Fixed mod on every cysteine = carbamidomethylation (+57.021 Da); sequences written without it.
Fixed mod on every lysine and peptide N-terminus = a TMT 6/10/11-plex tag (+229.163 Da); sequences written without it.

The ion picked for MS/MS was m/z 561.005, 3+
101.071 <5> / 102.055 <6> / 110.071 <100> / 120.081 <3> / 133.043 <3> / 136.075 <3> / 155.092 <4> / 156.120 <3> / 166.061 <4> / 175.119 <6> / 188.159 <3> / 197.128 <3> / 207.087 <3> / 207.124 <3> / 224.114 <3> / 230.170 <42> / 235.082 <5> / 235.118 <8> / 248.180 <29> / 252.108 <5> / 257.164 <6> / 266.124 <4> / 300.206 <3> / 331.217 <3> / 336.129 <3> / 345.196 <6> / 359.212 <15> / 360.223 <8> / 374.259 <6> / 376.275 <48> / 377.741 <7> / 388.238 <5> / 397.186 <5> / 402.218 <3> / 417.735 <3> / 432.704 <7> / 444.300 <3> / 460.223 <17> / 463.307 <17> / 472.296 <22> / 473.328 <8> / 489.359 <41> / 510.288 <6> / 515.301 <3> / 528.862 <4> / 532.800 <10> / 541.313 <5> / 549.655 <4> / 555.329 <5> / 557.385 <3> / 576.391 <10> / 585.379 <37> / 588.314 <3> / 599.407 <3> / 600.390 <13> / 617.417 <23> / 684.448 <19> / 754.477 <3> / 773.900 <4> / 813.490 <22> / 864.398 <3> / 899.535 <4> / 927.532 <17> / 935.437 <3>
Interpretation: ELLVENHQLK, firm, 99%
Intensity explained: 68%
Neutral mass: 1679.993 Da
Annotation: 376.275 is y1, 489.359 is y2, 617.417 is y3, 754.477 is y4, 377.741 is y4(2+), 359.212 is b1, 472.296 is b2, 585.379 is b3, 684.448 is b4, 813.490 is b5, 927.532 is b6, 532.800 is b7(2+), 599.407 is y3-H2O, 600.390 is y3-NH3, 588.314 is b8-NH3(2+), 331.217 is a1, 444.300 is a2, 557.385 is a3, 899.535 is a6, 555.329 is p-NH3(3+), 224.114 is int NH-CO, 252.108 is int NH, 266.124 is int HQ, 101.071 is imm(Q), 102.055 is imm(E), 110.071 is imm(H), 230.170 is tag ion

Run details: The material is from Mus musculus. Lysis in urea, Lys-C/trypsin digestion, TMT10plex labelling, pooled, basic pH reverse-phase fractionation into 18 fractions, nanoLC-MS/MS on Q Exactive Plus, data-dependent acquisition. Recorded for this sample: material: primary lung fibroblasts; tmt channels: control, hypoosmotic, hyperosmotic, low temperature, high temperature (duplicates) mixed in one run. enzyme=trypsin. Ion dissociation was performed by HCD.